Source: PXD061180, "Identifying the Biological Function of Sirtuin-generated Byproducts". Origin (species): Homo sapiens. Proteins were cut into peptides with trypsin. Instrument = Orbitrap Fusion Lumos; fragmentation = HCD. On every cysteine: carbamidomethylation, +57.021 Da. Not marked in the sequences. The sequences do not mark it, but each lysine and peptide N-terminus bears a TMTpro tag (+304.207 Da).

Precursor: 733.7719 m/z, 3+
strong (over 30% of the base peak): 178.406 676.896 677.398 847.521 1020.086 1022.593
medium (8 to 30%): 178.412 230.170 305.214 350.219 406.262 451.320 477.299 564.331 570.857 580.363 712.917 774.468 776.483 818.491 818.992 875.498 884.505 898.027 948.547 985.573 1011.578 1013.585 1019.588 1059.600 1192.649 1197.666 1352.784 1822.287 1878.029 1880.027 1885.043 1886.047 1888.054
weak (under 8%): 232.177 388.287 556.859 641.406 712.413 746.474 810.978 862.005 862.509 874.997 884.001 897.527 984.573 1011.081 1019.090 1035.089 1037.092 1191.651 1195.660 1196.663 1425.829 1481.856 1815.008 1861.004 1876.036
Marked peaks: b10++ isotope 677.398; b10++ 676.896; y5 847.521; b5 774.468; y7 1059.600; y1 451.320; b3 564.331; y4 776.483; b10 1352.784; b1 406.262; intact tag 305.214; b8++ 570.857; y2 580.363; b2 477.299; y12++ isotope 818.992; y12++ 818.491; a5 746.474; y13++ isotope 862.509; y14++ 897.527; y13++ 862.005; b14++ 874.997; y10 1425.829; b11++ 712.413
Candidate peptides: {"TASPLPLRPDAPVEK": "99%"}
Mods: only the fixed ones; Calculated mass: 2198.2920 Da; Intensity explained: 41%; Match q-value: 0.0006; Precursor neutral mass: 2198.294 Da; Residues the ladder does not order: P4-L5, P6-R8, P9-D10, P12-V13